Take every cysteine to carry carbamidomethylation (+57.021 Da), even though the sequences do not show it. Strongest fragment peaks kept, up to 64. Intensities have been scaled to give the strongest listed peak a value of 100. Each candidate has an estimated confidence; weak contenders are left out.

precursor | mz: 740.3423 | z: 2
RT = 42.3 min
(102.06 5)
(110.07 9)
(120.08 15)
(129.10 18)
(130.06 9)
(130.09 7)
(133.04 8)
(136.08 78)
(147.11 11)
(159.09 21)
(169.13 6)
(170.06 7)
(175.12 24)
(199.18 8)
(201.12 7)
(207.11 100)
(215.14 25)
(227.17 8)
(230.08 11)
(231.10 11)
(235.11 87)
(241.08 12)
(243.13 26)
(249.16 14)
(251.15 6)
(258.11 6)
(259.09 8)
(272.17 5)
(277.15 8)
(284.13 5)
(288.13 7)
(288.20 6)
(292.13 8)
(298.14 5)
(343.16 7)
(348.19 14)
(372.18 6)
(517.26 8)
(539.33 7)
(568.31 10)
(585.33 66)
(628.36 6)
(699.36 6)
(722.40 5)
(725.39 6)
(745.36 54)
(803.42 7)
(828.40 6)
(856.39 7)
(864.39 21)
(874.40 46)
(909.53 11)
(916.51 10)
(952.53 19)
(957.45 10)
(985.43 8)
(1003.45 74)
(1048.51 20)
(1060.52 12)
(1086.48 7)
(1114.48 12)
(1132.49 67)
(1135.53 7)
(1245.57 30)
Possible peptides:
#1 AYLEEECPAT[+27.9949]LR (confidence 85%)
Modifications: formylation on T10 | Precursor mass error: -0.7 ppm | Share of listed intensity explained: 70% | Cleavages seen: 8 of 11 | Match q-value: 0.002 | Source protein: Zinc-alpha-2-glycoprotein (AZGP1, P25311) | Residues: 180-191 | Protein's organism: Homo sapiens
Labelled peaks: immonium E = 102.06; immonium C(cam) = 133.04; immonium Y = 136.08; y1 = 175.12; a2 = 207.11; LE-CO internal = 215.14; EE-CO internal = 231.10; b2 = 235.11; EE-H2O internal = 241.08; LE internal = 243.13; YL-CO internal = 249.16; EE internal = 259.09; YL internal = 277.15; y2 = 288.20; PAT[+27.9949] internal = 298.14; b3 = 348.19; LEE internal = 372.18; y5-NH3 = 568.31; y5 = 585.33; y6 = 745.36; y7-H2O = 856.39; y7 = 874.40; y8-H2O = 985.43; y8 = 1003.45; y9-H2O = 1114.48; y9 = 1132.49; y10 = 1245.57

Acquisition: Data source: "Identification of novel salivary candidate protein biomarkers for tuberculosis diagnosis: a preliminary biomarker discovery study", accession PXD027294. Species of origin: Homo sapiens. The sample: material: saliva. Digestion of the proteins employed trypsin. Data were collected with HCD fragmentation on Q Exactive.